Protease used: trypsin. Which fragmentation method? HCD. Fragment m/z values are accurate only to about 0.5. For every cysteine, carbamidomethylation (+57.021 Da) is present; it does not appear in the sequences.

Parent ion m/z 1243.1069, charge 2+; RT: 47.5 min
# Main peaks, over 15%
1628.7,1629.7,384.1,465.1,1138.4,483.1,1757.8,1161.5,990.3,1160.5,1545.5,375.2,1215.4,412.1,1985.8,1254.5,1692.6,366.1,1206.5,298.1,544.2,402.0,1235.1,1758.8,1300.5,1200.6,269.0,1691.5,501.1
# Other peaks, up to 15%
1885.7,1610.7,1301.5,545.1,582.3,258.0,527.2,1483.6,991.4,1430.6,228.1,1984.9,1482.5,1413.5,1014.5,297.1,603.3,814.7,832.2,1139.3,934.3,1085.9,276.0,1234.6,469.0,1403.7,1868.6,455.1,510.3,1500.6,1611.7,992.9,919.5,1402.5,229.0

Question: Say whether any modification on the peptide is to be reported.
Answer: No, none.

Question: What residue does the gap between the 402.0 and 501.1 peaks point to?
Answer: The difference is 99.1, which corresponds to valine (V), residue mass 99.1.

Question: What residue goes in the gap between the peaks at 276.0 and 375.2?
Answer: Here the gap is 99.2, a match for valine (V) with its residue mass of 99.1.

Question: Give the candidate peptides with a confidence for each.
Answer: EGGASVVQEPELEGSRQELDVEK (99%)

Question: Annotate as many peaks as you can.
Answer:
276.0  y2
375.2  y3
603.3  y5
1160.5  y10
1402.5  y12
1628.7  y14
1757.8  y15
1885.7  y16
1984.9  y17
992.9  y17++
1085.9  y19++
402.0  b5
501.1  b6
258.0  y2-H2O
297.1  b4-H2O
298.1  b4-NH3
384.1  b5-H2O
483.1  b6-H2O
582.3  b7-H2O
1629.7  y14 isotope
1758.8  y15 isotope
1985.8  y17 isotope

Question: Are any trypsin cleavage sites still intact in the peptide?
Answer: 1 altogether: after R16.

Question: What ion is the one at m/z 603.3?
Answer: The signal at m/z 603.3 is annotated y5: the last 5 residues (LDVEK), charge 1+.

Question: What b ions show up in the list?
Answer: b5 and b6.

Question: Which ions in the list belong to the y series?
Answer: y2, y3, y5, y10, y12, y14, y15, y16, y17 and y19.